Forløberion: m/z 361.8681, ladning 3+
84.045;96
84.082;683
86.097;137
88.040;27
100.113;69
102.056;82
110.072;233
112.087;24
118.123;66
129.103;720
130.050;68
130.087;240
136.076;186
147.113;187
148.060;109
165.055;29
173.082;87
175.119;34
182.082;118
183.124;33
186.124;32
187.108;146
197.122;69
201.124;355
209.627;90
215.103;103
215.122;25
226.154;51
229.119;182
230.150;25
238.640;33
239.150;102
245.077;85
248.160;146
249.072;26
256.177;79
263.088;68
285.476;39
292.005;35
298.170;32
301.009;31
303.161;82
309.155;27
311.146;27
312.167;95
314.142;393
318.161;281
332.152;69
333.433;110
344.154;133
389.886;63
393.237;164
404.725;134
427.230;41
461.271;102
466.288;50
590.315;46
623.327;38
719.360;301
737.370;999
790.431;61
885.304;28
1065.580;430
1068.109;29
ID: VRHTENVTK
Chance of being right: 0.99
Modifications: none
Monoisotopic mass: 1082.5833 Da
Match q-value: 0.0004
Protein match: Nck-associated protein 1-like (NCKAP1L, P55160)
Residues: 384-392
Interpreted peaks:
84.045;96 E-H2O immonium
84.082;683 K-NH3 immonium
86.097;137 ?
88.040;27 ?
100.113;69 ?
102.056;82 E immonium
110.072;233 H immonium
112.087;24 R-NH3 immonium
118.123;66 ?
129.103;720 y1-H2O
130.050;68 ?
130.087;240 y1-NH3
136.076;186 ?
147.113;187 y1
148.060;109 ?
165.055;29 ?
173.082;87 ?
175.119;34 ?
182.082;118 ?
183.124;33 ?
186.124;32 ?
187.108;146 ?
197.122;69 b3^2+
201.124;355 ?
209.627;90 ?
215.103;103 ?
215.122;25 ?
226.154;51 ?
229.119;182 ?
230.150;25 y2-H2O
238.640;33 b4-H2O^2+
239.150;102 b2-NH3
245.077;85 ?
248.160;146 y2
249.072;26 ?
256.177;79 b2
263.088;68 ?
285.476;39 ?
292.005;35 ?
298.170;32 ?
301.009;31 ?
303.161;82 b5-H2O^2+
309.155;27 ?
311.146;27 ?
312.167;95 b5^2+
314.142;393 ?
318.161;281 ?
332.152;69 ?
333.433;110 ?
344.154;133 ?
389.886;63 ?
393.237;164 b3
404.725;134 ?
427.230;41 ?
461.271;102 y4
466.288;50 ?
590.315;46 y5
623.327;38 b5
719.360;301 b6-H2O
737.370;999 b6
790.431;61 ?
885.304;28 ?
1065.580;430 ?
1068.109;29 ?

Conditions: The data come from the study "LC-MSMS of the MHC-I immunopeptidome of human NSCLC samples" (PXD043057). The sample analysed here came from Homo sapiens. Recorded for this sample: material: lung tumor tissue; clinical group: non-small cell lung carcinoma; extract: MHC class I immunoprecipitation (W6/32), eluted peptides. Undigested sample; no protease applied. These spectra were measured on orbitrap.